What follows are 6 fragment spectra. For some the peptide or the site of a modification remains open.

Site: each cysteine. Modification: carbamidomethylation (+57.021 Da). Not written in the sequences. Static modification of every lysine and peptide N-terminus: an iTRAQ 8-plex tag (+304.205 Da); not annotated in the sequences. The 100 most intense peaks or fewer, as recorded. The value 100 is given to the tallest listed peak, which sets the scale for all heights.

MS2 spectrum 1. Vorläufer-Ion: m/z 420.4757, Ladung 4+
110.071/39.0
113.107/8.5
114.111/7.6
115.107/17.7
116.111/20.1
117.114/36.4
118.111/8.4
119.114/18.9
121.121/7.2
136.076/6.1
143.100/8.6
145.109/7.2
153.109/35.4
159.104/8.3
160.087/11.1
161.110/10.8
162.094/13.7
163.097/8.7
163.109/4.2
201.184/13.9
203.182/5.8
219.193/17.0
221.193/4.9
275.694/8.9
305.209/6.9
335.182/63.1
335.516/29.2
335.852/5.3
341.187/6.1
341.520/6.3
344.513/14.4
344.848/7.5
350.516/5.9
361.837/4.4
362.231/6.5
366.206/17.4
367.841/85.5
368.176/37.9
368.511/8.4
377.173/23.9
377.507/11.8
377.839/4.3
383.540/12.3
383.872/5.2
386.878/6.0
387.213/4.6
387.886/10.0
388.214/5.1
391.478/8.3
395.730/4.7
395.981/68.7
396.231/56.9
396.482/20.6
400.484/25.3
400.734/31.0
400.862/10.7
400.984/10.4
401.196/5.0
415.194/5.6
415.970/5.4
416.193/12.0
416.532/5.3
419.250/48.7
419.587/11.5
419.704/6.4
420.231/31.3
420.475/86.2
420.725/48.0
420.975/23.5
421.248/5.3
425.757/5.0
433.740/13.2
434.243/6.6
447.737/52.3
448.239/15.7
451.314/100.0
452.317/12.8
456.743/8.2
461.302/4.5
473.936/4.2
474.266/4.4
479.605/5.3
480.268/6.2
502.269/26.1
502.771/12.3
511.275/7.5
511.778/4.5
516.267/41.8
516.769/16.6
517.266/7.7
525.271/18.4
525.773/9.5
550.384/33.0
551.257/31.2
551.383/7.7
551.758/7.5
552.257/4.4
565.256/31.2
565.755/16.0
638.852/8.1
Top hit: GSGRS(ph)YHVK
Confidence: 0.85
Lower-ranked matches: GS(ph)GRSYHVK (confidence 0.10)
The fragments leave the site open.
Calculated monoisotopic mass: 1677.8813 Da; Share of listed intensity explained: 51%; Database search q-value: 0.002; Neutral mass: 1677.874 Da; Residues whose order the peaks leave open: S2-S5, Y6-H7
Matched peaks under the best match:
y1	451.314
precursor++++	420.475
precursor-H3PO4++++	395.981
precursor-H3PO4++++ 13C	396.231
b6-H3PO4++	447.737
precursor++++ 13C	420.725
b7-H3PO4++	516.267
imm H	110.071
reporter	117.114
y2	550.384
b7++	565.256
b7+++	377.173
precursor++++ 13C2	420.975
precursor-H3PO4++++ 13C2	396.482
reporter	116.111
reporter	119.114
reporter	115.107
b5-H3PO4++	366.206
b7-H3PO4++ 13C	516.769
b7++ 13C	565.755
b6-H3PO4++ 13C	448.239
y1 13C	452.317
b7+++ 13C	377.507
y2++	275.694
reporter	113.107
reporter	118.111
y2 13C	551.383
b7-H3PO4++ 13C2	517.266
reporter	114.111
reporter	121.121
whole tag	305.209
b1	362.231
imm Y	136.076
b5++	415.194
precursor-H2O++++	415.970
y4++	425.757
b7+++ 13C2	377.839

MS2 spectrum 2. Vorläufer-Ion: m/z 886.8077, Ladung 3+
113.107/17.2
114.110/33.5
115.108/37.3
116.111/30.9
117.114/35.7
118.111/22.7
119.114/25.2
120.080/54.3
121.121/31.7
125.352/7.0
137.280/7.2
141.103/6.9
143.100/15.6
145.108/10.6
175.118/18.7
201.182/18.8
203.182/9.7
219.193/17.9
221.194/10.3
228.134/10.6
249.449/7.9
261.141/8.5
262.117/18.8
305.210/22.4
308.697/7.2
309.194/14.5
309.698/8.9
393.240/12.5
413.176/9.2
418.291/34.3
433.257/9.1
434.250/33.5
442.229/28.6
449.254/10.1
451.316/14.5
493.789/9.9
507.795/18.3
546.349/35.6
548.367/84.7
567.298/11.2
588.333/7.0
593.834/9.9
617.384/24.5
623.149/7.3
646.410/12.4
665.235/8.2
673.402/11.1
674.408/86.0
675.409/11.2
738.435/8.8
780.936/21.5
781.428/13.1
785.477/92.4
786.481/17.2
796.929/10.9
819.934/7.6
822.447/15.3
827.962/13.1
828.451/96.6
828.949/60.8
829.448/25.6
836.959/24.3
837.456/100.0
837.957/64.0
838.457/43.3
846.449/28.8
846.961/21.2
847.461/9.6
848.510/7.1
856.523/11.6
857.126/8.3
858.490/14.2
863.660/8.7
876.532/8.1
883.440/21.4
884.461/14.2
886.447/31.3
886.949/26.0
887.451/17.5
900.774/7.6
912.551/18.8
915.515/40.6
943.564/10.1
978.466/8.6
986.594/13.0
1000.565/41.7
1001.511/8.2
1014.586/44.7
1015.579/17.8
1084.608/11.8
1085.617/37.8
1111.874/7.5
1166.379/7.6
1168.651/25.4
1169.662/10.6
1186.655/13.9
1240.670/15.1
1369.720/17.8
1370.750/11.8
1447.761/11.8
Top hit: IQQPSGVATFNLGSAPAS(ph)PK
Confidence: 0.99
Calculated monoisotopic mass: 2657.4039 Da; Share of listed intensity explained: 47%; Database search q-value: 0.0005; Neutral mass: 2657.401 Da; Residues whose order the peaks leave open: P4-S5, F10-N11, L12-A15, P16-S18
Matched peaks:
y5-H3PO4	785.477
b3	674.408
y2	548.367
b7	1014.586
y8-H3PO4	1000.565
b6	915.515
b8	1085.617
reporter	115.108
reporter	117.114
b2	546.349
b1	418.291
reporter	114.110
reporter	121.121
reporter	116.111
y5++	442.229
b9-H2O	1168.651
reporter	119.114
y3-H3PO4	617.384
reporter	118.111
whole tag	305.210
y5	883.440
int FN	262.117
reporter	113.107
y5-H3PO4 13C	786.481
y3-H3PO4++	309.194
y1	451.316
b5	858.490
b9	1186.655
y5-H3PO4++	393.240
a3	646.410
b11	1447.761
y6-H3PO4	856.523
b3 13C	675.409
int NL	228.134
b9-H2O 13C	1169.662
y3-H3PO4++ 13C	309.698

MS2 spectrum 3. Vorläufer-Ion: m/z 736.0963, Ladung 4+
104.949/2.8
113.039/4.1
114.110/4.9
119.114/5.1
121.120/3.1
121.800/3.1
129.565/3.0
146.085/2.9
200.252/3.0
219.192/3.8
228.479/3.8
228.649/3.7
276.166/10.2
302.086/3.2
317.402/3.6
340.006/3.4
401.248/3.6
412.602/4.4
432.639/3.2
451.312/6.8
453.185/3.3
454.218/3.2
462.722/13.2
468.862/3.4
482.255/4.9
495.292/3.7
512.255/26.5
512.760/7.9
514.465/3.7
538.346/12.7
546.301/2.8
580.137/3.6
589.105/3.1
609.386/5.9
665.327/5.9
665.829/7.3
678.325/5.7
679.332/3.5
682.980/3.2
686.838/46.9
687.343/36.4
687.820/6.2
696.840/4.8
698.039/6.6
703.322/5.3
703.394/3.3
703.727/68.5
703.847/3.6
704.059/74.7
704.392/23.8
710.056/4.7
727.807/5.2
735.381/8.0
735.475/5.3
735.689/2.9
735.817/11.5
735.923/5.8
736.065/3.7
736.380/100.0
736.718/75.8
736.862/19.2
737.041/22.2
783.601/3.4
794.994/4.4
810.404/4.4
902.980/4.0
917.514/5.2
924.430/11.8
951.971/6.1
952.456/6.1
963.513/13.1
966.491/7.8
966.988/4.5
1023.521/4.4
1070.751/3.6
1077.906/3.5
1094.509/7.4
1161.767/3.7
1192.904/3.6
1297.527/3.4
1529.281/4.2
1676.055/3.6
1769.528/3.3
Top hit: TM(ox)EQNVAELDGGESVGS(ph)GGNASK
Confidence: 0.85
Calculated monoisotopic mass: 2940.3633 Da; Share of listed intensity explained: 10%; Neutral mass: 2940.356 Da; Residues whose order the peaks leave open: T1-Q4, A7-N20
Matched peaks:
y8-H3PO4	963.513
y2	538.346
b5	924.430
y1	451.312
y3	609.386
reporter	119.114
y8-H3PO4++	482.255
reporter	114.110
y13-H3PO4++	696.840
b4	810.404
b6	1023.521
reporter	121.120

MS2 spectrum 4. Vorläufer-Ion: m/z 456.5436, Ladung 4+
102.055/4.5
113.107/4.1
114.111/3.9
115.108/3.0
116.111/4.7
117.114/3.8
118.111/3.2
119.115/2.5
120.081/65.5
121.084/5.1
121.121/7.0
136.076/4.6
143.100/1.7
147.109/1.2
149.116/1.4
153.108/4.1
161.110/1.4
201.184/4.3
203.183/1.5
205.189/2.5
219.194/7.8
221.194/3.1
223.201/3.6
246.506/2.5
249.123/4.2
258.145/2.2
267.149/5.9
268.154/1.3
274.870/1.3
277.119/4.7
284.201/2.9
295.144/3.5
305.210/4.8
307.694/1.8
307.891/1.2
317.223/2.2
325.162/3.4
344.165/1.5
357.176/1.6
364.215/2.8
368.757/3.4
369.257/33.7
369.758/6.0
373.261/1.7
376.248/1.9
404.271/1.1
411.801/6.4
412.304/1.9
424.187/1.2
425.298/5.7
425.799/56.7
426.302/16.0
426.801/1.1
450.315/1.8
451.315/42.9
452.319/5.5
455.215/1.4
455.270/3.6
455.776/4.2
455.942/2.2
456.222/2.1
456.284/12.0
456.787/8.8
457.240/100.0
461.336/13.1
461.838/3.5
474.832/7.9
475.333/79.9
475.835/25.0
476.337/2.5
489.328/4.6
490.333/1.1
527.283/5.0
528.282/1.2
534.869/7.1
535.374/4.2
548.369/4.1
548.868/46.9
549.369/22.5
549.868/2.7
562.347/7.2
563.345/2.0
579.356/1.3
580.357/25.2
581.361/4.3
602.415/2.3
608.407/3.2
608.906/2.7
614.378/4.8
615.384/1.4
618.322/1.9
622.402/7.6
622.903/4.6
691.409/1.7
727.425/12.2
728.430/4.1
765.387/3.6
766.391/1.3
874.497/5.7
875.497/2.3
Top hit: KLVFFEK
Confidence: 0.99
Calculated monoisotopic mass: 1822.1485 Da; Share of listed intensity explained: 57%; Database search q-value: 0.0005; Neutral mass: 1822.145 Da; Residues whose order the peaks leave open: none
Matched peaks:
b3++	475.333
b2++	425.799
b4++	548.868
y1	451.315
b1++	369.257
y2	580.357
b3++ 13C	475.835
b4++ 13C	549.369
b2++ 13C	426.302
y3	727.425
b5++	622.402
y2-H2O	562.347
reporter	121.121
b1++ 13C	369.758
int FF-CO	267.149
y4	874.497
y1 13C	452.319
whole tag	305.210
reporter	116.111
int FE	277.119
b5++ 13C	622.903
imm E	102.055
y2 13C	581.361
int FE-CO	249.123
y3 13C	728.430
reporter	113.107
reporter	114.111
reporter	117.114
int FF	295.144
reporter	118.111
reporter	115.108
y3++	364.215
b4++ 13C2	549.868
b3++ 13C2	476.337
reporter	119.115
y4 13C	875.497
y2-H2O 13C	563.345
int FF-CO 13C	268.154
int FFE	424.187
b2++ 13C2	426.801

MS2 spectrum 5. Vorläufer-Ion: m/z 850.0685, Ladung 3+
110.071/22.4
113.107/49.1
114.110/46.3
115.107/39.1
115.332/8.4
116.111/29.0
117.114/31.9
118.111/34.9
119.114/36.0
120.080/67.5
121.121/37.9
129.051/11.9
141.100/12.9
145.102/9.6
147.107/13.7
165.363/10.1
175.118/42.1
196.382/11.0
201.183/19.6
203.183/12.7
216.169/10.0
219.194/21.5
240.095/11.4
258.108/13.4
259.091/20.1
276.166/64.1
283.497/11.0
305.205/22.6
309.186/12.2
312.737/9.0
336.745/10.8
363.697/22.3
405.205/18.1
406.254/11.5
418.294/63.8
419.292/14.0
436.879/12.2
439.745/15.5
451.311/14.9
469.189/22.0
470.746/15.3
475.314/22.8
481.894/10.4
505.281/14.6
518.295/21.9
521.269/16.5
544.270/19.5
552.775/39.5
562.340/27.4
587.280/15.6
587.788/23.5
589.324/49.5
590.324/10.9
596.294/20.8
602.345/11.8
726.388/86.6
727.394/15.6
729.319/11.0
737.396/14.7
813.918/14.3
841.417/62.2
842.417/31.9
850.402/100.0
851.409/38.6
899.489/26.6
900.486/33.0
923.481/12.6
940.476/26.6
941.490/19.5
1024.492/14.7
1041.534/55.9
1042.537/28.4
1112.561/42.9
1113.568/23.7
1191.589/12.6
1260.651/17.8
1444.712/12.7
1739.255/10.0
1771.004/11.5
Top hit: IGST(ph)ESQDSFATVDHAIETR
Confidence: 0.50
Lower-ranked matches: IGSTES(ph)QDSFATVDHAIETR (confidence 0.40); IGS(ph)TESQDSFATVDHAIETR (confidence 0.05)
The fragments leave the site open.
Neutral mass: 2547.184 Da
Matched peaks under the best match:
y6	726.388
y2	276.166
b1	418.294
y7	841.417
y9	1041.534
y5	589.324
reporter	113.107
reporter	114.110
y10	1112.561
y1	175.118
reporter	115.107
reporter	121.121
reporter	119.114
reporter	118.111
reporter	117.114
y7 13C	842.417
reporter	116.111
y9 13C	1042.537
b3	562.340
y8	940.476
y10 13C	1113.568
b2	475.314
imm H	110.071
y6++	363.697
y4	518.295
y3	405.205
y9++	521.269
y6 13C	727.394
y8++	470.746
y9-NH3	1024.492
b9-H3PO4	1191.589
y5 13C	590.324

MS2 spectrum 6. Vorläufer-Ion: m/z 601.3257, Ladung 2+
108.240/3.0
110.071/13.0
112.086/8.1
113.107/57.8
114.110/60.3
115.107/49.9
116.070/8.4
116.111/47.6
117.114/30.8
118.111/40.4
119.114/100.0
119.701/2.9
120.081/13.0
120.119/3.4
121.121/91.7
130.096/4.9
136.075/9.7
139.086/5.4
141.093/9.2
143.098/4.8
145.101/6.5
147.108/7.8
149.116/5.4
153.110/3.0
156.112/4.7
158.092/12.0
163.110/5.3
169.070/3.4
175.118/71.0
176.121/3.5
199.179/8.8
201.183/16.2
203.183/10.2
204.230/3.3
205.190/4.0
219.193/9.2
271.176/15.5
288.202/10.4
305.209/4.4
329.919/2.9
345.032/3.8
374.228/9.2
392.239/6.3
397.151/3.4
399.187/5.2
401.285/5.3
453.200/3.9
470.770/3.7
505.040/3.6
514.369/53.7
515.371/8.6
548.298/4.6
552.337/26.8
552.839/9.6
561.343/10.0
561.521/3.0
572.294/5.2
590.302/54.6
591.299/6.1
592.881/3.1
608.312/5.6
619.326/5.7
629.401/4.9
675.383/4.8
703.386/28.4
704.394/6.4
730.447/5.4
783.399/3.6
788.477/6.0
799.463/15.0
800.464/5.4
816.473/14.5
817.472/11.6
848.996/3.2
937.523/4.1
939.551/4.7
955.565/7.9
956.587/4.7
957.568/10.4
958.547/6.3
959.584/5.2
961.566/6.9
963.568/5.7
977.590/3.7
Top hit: S(ph)TDLLIR
Confidence: 0.90
Lower-ranked matches: ST(ph)DLLIR (confidence 0.10)
The fragments leave the site open.
Calculated monoisotopic mass: 1200.6422 Da; Share of listed intensity explained: 71%; Neutral mass: 1200.637 Da; Residues whose order the peaks leave open: none
Matched peaks under the best match:
reporter	119.114
reporter	121.121
y1	175.118
reporter	114.110
reporter	113.107
b3-H3PO4	590.302
y4	514.369
reporter	115.107
reporter	116.111
reporter	118.111
reporter	117.114
b4-H3PO4	703.386
precursor-H3PO4++	552.337
y2-NH3	271.176
b5-H3PO4	816.473
y1-NH3	158.092
b5-H3PO4 13C	817.472
y2	288.202
precursor-H3PO4++ 13C	552.839
y4 13C	515.371
imm R-NH3	112.086
b4-H3PO4 13C	704.394
y6	730.447
y3	401.285
y5	629.401
whole tag	305.209
y1 13C	176.121
reporter	120.119

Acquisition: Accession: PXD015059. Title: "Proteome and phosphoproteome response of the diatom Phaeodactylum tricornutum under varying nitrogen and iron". Taxon: Phaeodactylum tricornutum. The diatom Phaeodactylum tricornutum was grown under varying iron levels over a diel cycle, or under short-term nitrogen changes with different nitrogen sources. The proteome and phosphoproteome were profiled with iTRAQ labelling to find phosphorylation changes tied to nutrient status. Digested with trypsin. Mass spectrometer: LTQ Orbitrap Velos.